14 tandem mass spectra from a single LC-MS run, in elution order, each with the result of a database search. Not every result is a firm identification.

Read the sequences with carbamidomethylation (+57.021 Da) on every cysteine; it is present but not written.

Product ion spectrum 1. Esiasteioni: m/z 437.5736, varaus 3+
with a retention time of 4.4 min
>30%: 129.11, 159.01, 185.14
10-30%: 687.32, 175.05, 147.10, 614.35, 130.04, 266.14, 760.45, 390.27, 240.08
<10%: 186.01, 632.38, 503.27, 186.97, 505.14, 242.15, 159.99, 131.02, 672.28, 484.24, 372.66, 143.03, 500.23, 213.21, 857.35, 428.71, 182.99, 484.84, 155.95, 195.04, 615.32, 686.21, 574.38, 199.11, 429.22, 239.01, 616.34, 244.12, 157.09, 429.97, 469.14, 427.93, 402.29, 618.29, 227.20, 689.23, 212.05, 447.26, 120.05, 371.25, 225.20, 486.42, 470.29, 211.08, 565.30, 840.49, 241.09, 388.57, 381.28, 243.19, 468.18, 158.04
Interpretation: VLLQGKGDSEHK, 0.90
What each peak is:
129.11 y1-H2O
147.10 y1
185.14 a2
213.21 b2
266.14 y2-H2O
429.22 y8(2+)
484.24 y9-H2O(2+)
500.23 y4
672.28 y6
857.35 y8

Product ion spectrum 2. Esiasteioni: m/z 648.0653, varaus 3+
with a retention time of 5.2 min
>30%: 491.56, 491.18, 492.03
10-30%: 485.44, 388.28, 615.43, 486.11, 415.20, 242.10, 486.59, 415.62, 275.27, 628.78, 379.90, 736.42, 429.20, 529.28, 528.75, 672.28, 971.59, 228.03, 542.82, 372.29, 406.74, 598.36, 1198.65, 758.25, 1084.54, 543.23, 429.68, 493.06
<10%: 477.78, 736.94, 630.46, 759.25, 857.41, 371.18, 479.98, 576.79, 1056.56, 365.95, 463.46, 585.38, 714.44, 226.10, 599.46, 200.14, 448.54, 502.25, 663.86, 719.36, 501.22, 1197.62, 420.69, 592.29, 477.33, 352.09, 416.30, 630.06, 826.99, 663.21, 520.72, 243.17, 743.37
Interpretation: unidentified

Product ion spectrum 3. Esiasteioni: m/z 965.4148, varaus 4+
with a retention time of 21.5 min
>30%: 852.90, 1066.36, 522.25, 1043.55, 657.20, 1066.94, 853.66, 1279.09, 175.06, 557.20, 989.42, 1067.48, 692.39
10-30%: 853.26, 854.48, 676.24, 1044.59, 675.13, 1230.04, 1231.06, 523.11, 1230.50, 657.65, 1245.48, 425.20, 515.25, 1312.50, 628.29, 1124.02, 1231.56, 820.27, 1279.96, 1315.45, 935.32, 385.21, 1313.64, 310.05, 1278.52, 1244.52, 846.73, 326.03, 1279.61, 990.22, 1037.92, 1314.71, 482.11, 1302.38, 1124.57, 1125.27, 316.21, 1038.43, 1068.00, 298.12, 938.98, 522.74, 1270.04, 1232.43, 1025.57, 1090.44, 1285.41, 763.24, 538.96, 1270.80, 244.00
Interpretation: GGGGDMAEPSEAGDAPPDDGPPGELGPDGPDGPEEKGRDR picked at isotope +1, 0.90
What each peak is:
175.06 y1
316.21 y5(2+) or a5
326.03 b5-H2O
522.25 y9(2+)
628.29 y11(2+)
657.20 b8-H2O or y12(2+)
675.13 b8
692.39 y20(3+)
852.90 y25(3+)
989.42 b22(2+)
1037.92 y20(2+)
1043.55 y9
1044.59 y9 isotope
1066.36 y21(2+)
1124.02 y22(2+)
1230.04 y24(2+)
1278.52 y25(2+)
1302.38 b15
1312.50 y12
1313.64 y12 isotope

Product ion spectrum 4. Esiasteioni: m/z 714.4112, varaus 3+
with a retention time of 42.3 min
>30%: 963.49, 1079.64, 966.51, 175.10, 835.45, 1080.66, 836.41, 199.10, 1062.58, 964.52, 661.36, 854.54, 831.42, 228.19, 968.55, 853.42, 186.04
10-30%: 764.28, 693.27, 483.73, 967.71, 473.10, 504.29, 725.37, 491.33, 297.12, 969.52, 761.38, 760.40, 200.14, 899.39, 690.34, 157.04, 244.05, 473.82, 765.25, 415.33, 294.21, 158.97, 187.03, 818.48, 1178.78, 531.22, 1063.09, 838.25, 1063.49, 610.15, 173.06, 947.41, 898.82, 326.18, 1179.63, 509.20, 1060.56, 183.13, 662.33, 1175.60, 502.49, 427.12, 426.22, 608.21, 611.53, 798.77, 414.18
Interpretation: no confident match

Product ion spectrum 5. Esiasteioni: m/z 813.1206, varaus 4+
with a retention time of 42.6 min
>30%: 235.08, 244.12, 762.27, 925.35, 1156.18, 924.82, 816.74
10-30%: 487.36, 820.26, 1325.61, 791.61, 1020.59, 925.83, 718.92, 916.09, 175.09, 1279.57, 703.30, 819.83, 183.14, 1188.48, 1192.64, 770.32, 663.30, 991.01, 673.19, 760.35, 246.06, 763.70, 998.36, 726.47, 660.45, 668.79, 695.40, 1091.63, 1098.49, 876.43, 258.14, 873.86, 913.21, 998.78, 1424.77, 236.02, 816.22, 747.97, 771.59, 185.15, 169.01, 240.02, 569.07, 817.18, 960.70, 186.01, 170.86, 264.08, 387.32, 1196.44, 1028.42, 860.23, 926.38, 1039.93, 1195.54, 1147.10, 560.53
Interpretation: AGQDMGLEHGFEKPLDSAMSAEEDTDVRGR picked at isotope +1, 0.99
What each peak is:
175.09 y1
240.02 b3-NH3
244.12 y4(2+)
487.36 y4
673.19 b7
703.30 y6
762.27 y14(2+) or b22-H2O(3+)
816.74 y22(3+)
820.26 y15(2+)
876.43 y16(2+)
925.35 y17(2+)
998.36 y27(3+)

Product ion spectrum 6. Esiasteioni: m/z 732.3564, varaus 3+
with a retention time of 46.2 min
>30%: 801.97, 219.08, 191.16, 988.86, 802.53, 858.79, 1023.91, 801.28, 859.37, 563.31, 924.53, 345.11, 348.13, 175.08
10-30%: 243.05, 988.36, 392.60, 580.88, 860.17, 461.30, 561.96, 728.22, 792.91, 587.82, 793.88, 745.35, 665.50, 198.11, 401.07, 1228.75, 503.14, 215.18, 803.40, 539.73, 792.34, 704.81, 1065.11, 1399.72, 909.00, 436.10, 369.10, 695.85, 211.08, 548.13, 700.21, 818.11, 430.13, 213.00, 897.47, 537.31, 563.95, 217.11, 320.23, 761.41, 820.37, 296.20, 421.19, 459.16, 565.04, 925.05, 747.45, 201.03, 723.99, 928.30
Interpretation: FAEMNPPRQGECTIFAAVR picked at isotope +1, 0.98
What each peak is:
175.08 y1
191.16 a2
201.03 b2-H2O
219.08 b2
320.23 a3
345.11 y3
348.13 b3
563.31 y5
704.81 y12(2+)
792.34 y14-H2O(2+)
801.28 y14(2+)
858.79 y15(2+)
988.86 y17(2+)
1023.91 y18(2+)

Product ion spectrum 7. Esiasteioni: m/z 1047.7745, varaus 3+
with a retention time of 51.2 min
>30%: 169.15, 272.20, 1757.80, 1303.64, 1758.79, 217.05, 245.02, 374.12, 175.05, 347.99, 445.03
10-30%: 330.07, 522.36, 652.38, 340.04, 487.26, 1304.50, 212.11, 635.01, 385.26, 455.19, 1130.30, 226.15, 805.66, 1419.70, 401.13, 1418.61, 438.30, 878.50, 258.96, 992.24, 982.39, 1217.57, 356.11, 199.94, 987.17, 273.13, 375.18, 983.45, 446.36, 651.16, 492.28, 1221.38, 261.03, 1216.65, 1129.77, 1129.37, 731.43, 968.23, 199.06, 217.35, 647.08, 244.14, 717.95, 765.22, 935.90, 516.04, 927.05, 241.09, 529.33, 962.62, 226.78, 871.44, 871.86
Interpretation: LMESMAAEEDFEPNQDSSFSEDEHLPR picked at isotope +1, 0.98
What each peak is:
175.05 y1
217.05 a2
245.02 b2
272.20 y2
356.11 b3-H2O
374.12 b3
375.18 b3 isotope
385.26 y3
522.36 y4
652.38 y11(2+)
878.50 y7-NH3
982.39 y8
1216.65 y10
1303.64 y11
1304.50 y11 isotope
1418.61 y12
1419.70 y12 isotope
1757.80 y15
1758.79 y15 isotope

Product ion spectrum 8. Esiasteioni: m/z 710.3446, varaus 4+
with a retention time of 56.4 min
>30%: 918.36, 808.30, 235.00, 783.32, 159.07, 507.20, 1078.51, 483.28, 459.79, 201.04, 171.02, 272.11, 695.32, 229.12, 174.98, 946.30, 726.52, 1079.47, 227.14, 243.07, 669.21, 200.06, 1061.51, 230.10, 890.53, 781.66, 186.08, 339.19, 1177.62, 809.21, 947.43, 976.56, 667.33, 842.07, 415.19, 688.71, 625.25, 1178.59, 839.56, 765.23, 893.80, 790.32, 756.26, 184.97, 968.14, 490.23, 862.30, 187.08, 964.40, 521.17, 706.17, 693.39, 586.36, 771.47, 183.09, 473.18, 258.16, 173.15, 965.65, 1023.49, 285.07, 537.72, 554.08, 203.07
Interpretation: DFSRYNYLSLDSAKVNGVDDAANFR picked at isotope +1, 0.90 or DFSRYNYLSLDSAKVN(deam)GVDDAANFR, 0.05
What each peak is, taking the likeliest candidate:
174.98 y1
235.00 a2
507.20 y4
669.21 b5
688.71 y13(2+)
693.39 y6
783.32 b6
790.32 y15(2+) or y7-H2O
808.30 y7
809.21 y7 isotope
946.30 b7 or y18(2+)
964.40 y9
1078.51 y10
1079.47 y10 isotope
1177.62 y11

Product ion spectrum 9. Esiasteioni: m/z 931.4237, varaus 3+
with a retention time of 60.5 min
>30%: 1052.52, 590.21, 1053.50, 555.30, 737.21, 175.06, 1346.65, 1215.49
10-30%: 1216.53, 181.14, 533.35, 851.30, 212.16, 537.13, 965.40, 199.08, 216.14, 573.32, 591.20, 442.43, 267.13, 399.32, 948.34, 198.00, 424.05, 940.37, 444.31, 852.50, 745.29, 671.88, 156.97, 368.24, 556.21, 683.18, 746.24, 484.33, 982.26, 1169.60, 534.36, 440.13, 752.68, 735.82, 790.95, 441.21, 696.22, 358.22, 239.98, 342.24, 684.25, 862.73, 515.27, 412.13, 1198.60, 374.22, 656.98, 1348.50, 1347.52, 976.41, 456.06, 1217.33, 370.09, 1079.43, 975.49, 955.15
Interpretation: AGDPTIQQGAFGSSQMYSNNFGPNFR picked at isotope +1, 0.90
What each peak is:
156.97 y1-H2O
175.06 y1
216.14 a3
267.13 y4(2+)
424.05 b5-H2O
515.27 y4-H2O
533.35 y4
537.13 b6-H2O
555.30 b6
556.21 b6 isotope
573.32 y5-NH3
590.21 y5
591.20 y5 isotope
683.18 b7
737.21 y6
851.30 y7
948.34 y8-NH3
965.40 y8
1052.52 y9
1053.50 y9 isotope
1169.60 b23-H2O(2+)
1215.49 y10
1216.53 y10 isotope
1346.65 y11
1347.52 y11 isotope

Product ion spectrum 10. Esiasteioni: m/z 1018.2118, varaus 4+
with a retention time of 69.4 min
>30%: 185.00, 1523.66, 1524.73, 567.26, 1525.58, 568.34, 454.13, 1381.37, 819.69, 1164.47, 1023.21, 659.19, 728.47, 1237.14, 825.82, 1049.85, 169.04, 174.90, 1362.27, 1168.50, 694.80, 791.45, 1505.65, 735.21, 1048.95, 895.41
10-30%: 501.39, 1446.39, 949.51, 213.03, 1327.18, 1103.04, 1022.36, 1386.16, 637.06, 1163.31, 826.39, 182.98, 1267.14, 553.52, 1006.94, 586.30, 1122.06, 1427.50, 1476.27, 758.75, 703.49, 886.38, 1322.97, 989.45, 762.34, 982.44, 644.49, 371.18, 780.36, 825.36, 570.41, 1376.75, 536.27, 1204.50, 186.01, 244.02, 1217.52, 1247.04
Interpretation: LVYDKCNENCGGMDPIPVEQLIPYVEEDGSKNDDR picked at isotope +1, 0.85
What each peak is:
174.90 y1
185.00 a2
213.03 b2
735.21 y19(3+)
762.34 b6-NH3 or y13(2+)
791.45 y7
982.44 b17(2+)
1022.36 b8
1164.47 y10
1217.52 b21(2+)
1523.66 y13
1524.73 y13 isotope

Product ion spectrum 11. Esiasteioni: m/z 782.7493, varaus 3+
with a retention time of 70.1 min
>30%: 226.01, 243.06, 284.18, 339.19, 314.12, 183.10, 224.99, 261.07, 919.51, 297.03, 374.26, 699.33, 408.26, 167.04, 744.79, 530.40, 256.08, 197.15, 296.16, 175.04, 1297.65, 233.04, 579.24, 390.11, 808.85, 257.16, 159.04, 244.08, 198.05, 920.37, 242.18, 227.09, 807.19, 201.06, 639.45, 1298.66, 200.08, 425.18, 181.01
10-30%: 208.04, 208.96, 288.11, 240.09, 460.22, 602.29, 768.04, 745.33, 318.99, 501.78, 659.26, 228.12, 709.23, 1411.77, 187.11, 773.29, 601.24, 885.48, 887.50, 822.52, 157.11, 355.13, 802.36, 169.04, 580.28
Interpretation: QNAPWPLKLGFSSPYEGVLNK picked at isotope +1, 0.99
What each peak is:
159.04 imm W
243.06 b2 or y2-H2O
261.07 y2
296.16 b3-H2O
314.12 b3
374.26 y3
460.22 y8(2+)
530.40 y5
579.24 b5-H2O
659.26 y6
822.52 y7
919.51 y8
920.37 y8 isotope
1297.65 y12
1298.66 y12 isotope

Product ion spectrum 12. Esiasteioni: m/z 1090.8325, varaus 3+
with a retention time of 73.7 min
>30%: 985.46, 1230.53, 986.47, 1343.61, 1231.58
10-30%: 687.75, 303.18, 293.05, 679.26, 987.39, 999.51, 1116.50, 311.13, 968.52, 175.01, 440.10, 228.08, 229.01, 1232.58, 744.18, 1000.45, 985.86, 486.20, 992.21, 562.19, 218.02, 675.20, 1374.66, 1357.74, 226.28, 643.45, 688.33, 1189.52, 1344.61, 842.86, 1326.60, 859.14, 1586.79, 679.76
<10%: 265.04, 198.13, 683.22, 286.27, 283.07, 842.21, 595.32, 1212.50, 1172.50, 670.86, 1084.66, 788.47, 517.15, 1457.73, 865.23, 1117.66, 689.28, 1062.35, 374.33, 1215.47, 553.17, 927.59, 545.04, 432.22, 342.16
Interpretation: GPAGPALGRHWGAGWDGGHHYPEMDARQ(deam)ER picked at isotope +1, 0.25 or GPAGPALGRHWGAGWDGGHHYPEMDARQER picked at isotope +2, 0.10
What each peak is, taking the likeliest candidate:
175.01 y1
198.13 a3
226.28 b3 or b6(2+)
265.04 b4-H2O
283.07 b4
643.45 b14(2+) or y5-NH3
1084.66 prec-H2O(3+)
1586.79 b16

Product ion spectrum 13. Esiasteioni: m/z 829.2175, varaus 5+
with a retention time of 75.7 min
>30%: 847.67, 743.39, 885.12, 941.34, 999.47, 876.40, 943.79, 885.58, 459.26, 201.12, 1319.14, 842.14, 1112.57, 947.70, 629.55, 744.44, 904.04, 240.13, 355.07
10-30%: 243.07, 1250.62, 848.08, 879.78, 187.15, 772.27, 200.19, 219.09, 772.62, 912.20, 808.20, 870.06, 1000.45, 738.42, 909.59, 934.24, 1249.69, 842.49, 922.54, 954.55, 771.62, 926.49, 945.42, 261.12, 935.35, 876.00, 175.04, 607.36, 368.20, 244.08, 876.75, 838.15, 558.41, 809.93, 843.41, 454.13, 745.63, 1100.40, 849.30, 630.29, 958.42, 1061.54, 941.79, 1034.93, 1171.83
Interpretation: VSGNKTDQDNIQKQFDQDHNINLVSMEVTVNAVAGALK picked at isotope +1, 0.75
What each peak is:
187.15 b2
459.26 y5
558.41 y6
629.55 y7
743.39 y8
744.44 y8 isotope
842.49 y9
847.67 b22(3+)
885.12 b23(3+)
926.49 y10-NH3
943.79 y10
945.42 b9
1100.40 b19(2+)
1171.83 y12 or b31(3+)
1319.14 y36(3+)

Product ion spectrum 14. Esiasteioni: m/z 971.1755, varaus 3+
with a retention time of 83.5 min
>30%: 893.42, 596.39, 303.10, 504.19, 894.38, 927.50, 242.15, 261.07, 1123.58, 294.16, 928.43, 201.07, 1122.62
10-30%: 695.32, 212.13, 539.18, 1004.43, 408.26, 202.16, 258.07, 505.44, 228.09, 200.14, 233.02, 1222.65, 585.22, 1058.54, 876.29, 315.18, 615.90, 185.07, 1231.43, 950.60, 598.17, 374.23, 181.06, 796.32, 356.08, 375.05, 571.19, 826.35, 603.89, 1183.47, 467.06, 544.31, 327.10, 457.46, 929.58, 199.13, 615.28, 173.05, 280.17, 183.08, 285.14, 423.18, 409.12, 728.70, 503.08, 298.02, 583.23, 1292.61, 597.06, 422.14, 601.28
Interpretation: EMLKLLDFGSLSNLQVTQPTVGMNFK picked at isotope +1, 0.98
What each peak is:
233.02 a2
261.07 b2
294.16 y2
374.23 b3
408.26 y3
422.14 b7(2+)
539.18 y4
596.39 y5
615.28 b5
695.32 y6
796.32 y7
893.42 y8
894.38 y8 isotope
1004.43 y9-NH3
1058.54 b19(2+)
1122.62 y10

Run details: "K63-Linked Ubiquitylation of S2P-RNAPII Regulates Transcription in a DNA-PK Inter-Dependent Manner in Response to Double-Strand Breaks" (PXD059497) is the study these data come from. The sample was sourced from Homo sapiens. Conditions of this sample: strain: U2OS; material: cell lysate immunoprecipitate; treatment: neocarzinostatin; time: 2 h; antibody: control IgG; extract: immunoprecipitation, on-bead digestion. The proteins underwent trypsin digestion. MS/MS on Orbitrap Fusion Lumos, fragmentation by HCD. Expect fragment mass errors of up to 0.5 m/z.